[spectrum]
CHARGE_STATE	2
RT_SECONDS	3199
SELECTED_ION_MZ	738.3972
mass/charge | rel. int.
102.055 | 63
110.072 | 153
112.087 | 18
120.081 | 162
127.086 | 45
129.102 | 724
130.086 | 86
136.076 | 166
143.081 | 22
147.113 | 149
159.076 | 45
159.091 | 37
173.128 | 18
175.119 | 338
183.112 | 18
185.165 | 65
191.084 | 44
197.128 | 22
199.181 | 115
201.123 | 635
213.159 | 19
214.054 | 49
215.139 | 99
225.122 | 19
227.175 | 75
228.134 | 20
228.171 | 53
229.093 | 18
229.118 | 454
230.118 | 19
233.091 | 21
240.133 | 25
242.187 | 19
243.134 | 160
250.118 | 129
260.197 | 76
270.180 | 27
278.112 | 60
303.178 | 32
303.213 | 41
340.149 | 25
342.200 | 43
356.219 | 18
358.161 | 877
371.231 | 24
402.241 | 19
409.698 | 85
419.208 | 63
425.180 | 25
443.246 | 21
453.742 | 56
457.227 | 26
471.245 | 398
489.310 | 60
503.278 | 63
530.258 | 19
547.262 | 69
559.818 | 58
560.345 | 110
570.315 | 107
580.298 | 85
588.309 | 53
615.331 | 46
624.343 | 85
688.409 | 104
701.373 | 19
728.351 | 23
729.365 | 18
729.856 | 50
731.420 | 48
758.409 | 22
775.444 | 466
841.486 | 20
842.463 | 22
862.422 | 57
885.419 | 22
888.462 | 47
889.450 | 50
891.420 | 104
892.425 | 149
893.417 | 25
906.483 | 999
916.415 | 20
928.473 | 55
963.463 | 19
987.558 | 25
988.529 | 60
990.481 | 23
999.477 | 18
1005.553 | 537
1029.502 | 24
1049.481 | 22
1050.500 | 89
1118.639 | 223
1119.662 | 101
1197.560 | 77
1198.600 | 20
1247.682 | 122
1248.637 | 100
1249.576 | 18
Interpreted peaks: 175.119 (y_1 +R) | 303.213 (y_2 +K) | 489.310 (y_4 +SV) | 560.345 (y_5 +A) | 688.409 (y_6 +Q) | 775.444 (y_7 +S) | 906.483 (y_8 +M) | 453.742 (y_8++) | 1005.553 (y_9 +V) | 503.278 (y_9++) | 1118.639 (y_10 +L) | 559.818 (y_10++) | 1247.682 (y_11 +E) | 624.343 (y_11++) | 229.118 (b_2 +DI) | 358.161 (b_3 +E) | 471.245 (b_4 +L) | 570.315 (b_5 +V) | 758.409 (y_7-NH3) | 888.462 (y_8-H2O) | 889.450 (y_8-NH3) | 988.529 (y_9-NH3) | 615.331 (y_11-H2O++) | 340.149 (b_3-H2O) | 201.123 (a_2) | 159.076 (AS internal) | 185.165 (LV-CO internal) | 213.159 (LV internal) | 215.139 (IE-CO internal) | 225.122 (IE-H2O internal) | 228.171 (VK internal) | 243.134 (IE internal) | 342.200 (ELV internal) | 356.219 (IEL internal) | 102.055 (imm(E)) | 112.087 (imm(R-NH3))
Peptide candidates:
#1 DIELVMSQASVKR (secure)
Modified residues: none; Formula: C62H110N18O21S; Calculated mass: 1474.7814 Da; Intensity explained: 62%; Cleavages seen: 10 of 12; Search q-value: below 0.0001; Precursor neutral mass: 1474.780 Da

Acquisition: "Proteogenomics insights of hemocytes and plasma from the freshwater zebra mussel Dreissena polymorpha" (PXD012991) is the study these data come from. The sample is from Dreissena polymorpha. The protease here was trypsin. The instrument in this experiment was Q Exactive.